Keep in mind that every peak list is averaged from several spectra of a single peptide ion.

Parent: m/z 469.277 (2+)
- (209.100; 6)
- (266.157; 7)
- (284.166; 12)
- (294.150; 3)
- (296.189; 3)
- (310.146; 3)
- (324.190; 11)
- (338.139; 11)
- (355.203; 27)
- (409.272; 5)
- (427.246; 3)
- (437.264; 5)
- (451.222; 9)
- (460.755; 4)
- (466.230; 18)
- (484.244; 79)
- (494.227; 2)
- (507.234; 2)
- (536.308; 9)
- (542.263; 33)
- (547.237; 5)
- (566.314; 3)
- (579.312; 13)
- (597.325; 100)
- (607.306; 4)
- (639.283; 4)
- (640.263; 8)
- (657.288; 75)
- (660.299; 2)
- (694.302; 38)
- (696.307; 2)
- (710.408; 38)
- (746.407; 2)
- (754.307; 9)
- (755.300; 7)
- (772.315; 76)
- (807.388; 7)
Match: QVLIEAHK (prob. 0.99)
PTMs: none
Residues whose order the peaks leave open: Q1-V2, H7-K8
Assignments: y5 (597.325) | y4 (484.244) | y6 (710.408) | y3 (355.203) | y4-H2O (466.230) | y5-H2O (579.312) | y2 (284.166) | int EAH (338.139) | b3-NH3 (324.190) | int IEAH (451.222) | y2-H2O (266.157) | int AH (209.100) | b4-NH3 (437.264) | precursor-NH3^2 (460.755) | b5-NH3 (566.314) | int LIEA (427.246)

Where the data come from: Species sampled: Zea mays. Acquired with CID fragmentation.